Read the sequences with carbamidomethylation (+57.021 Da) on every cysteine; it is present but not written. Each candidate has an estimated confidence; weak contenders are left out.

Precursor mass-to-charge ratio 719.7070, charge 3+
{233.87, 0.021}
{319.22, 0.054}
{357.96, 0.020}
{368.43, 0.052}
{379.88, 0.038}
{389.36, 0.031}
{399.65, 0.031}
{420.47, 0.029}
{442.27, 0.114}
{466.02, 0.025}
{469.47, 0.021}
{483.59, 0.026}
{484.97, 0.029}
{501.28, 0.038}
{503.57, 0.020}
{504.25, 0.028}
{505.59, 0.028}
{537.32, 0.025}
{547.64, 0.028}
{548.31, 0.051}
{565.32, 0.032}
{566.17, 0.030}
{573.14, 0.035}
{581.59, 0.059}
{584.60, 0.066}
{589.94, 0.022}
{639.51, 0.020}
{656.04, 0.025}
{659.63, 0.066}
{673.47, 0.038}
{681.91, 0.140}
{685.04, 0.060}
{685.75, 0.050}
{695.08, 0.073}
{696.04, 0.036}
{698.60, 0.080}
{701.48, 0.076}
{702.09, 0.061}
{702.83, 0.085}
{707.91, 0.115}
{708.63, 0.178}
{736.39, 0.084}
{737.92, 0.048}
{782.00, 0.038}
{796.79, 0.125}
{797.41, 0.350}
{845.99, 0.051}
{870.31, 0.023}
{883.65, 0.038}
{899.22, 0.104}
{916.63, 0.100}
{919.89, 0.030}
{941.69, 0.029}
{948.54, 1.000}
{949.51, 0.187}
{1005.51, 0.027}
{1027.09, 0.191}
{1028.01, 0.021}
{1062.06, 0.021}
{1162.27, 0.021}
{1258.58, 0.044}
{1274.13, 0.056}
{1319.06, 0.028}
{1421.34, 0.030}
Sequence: NFGM(+15.99)VFQSYALFPHLTIR [99%]
PTMs: oxidation on M4; Formula: C102H149N25O25S; Calculated monoisotopic mass: 2156.0877 Da; Intensity explained: 43%; Bonds covered: 9 of 17; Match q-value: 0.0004; Taxon: Trichococcus patagoniensis; Measured neutral mass: 2156.099 Da
What each peak is:
319.22  b3
389.36  y3
442.27  y7(2+)
466.02  b4
565.32  b5
639.51  y5
681.91  y17(3+)
736.39  y6
797.41  y13(2+)
883.65  y7
899.22  a8
919.89  y15(2+)
948.54  y16(2+)

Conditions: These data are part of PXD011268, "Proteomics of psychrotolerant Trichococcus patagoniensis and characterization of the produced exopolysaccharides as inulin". Sample organism: Trichococcus patagoniensis. Sample conditions: strain: DSM 18806T; material: cells; treatment: growth at 30 °C; extract: French press lysate, in-gel tryptic digest; fraction: gel slice c. Protein digestion was performed with trypsin. Setup: LTQ Orbitrap, CID. Fragment m/z values are accurate only to about 0.5.